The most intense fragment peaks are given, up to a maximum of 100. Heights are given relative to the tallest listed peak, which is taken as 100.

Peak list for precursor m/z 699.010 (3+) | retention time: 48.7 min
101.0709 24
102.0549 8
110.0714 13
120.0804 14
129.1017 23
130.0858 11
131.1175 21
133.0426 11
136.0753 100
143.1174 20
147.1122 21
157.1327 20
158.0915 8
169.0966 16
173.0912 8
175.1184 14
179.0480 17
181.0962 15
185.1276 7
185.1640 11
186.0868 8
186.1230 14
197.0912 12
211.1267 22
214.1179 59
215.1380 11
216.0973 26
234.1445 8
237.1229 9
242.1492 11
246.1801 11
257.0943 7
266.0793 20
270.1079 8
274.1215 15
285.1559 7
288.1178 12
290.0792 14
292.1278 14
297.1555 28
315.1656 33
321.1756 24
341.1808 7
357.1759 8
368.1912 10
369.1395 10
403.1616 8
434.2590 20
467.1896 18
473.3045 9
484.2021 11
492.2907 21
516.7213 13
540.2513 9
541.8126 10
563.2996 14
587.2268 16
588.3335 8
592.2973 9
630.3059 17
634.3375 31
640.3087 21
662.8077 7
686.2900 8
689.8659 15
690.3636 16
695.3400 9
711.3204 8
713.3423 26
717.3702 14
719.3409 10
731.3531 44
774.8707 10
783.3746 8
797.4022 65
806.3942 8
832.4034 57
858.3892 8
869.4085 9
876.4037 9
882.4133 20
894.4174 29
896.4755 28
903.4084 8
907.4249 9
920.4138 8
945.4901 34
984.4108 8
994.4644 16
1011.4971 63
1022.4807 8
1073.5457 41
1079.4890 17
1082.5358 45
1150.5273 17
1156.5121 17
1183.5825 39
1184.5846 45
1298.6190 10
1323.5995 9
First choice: KGSDELTYQGALDEDNLVK
Confidence in the match: secure
Close rivals: none
Monoisotopic mass: 2094.0117 Da
Bonds covered: 13 of 18
Matched peaks: imm(Q) = 101.0709; imm(E) = 102.0549; y1-H2O = 129.1017; y1-NH3 = 130.0858; imm(Y) = 136.0753; y1 = 147.1122; b2-NH3 = 169.0966; b2 = 186.1230; GAL internal = 242.1492; y2 = 246.1801; b7-H2O^2+ = 357.1759; y4 = 473.3045; b10^2+ = 540.2513; y5 = 588.3335; y11-H2O^2+ = 592.2973; b6 = 630.3059; b7-H2O = 713.3423; y6 = 717.3702; b7 = 731.3531; y7 = 832.4034; b8-H2O = 876.4037; b8 = 894.4174; y16-NH3^2+ = 903.4084; y8 = 945.4901; b9 = 1022.4807; y10 = 1073.5457; b10 = 1079.4890; b11 = 1150.5273; y11-H2O = 1183.5825; y11-NH3 = 1184.5846
Probable second peptide in the scan: LC(cam)EEQLSNQSHYDFGLR (3+, m/z 699.32): y1 = 175.1184; b2 = 274.1215; b3 = 403.1616; y4 = 492.2907; y8 = 994.4644; y11 = 1323.5995

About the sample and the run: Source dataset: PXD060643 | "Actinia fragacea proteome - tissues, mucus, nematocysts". The biological material was derived from Actinia fragacea. Sample conditions: material: nematocysts; extract: SDT buffer protein extract, trypsin digest. Enzymatic digestion was performed using trypsin. Instrument for these spectra: Q Exactive HF.